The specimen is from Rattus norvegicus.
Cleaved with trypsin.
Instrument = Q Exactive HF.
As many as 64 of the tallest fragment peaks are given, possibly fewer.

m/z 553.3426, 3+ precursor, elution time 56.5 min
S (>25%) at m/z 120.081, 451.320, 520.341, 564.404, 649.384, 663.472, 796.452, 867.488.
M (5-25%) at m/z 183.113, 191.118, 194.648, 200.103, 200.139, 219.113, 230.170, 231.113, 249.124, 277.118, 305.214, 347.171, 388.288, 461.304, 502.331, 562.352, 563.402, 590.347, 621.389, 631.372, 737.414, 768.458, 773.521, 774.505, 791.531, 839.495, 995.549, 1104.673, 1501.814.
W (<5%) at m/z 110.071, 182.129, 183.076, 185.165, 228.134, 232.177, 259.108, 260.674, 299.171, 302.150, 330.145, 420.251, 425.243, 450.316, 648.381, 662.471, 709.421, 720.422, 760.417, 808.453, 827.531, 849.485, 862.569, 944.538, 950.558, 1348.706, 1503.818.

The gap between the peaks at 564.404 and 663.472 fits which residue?
That is a gap of 99.068, so it matches valine (V) (residue mass 99.068).

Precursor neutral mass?
The expression (m/z − 1.00728) × 3 evaluates to 1657.006 Da.

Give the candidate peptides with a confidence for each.
1. SK[TMTpro]EFAQVIK[TMTpro] 0.99

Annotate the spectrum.
451.320 [y1], 564.404 [y2], 663.472 [y3], 791.531 [y4], 862.569 [y5], 520.341 [b2], 260.674 [b2 2+], 649.384 [b3], 796.452 [b4], 867.488 [b5], 995.549 [b6], 773.521 [y4-H2O], 774.505 [y4-NH3], 502.331 [b2-H2O], 631.372 [b3-H2O], 849.485 [b5-H2O], 425.243 [b5-H2O 2+], 621.389 [a3], 768.458 [a4], 839.495 [a5], 191.118 [internal-FA-CO], 200.103 [internal-AQ], 200.139 [internal-QV-CO], 219.113 [internal-FA], 228.134 [internal-QV], 249.124 [internal-EF-CO], 259.108 [internal-EF-H2O], 277.118 [internal-EF], 299.171 [internal-AQV], 347.171 [internal-FAQ], 562.352 [internal-K[TMTpro]E], 709.421 [internal-K[TMTpro]EF], 120.081 [immonium F], 305.214 [intact tag]

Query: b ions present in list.
b2, b3, b4, b5 and b6.

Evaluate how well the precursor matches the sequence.
Calculated m/z: 553.3426; error: 0.0 ppm.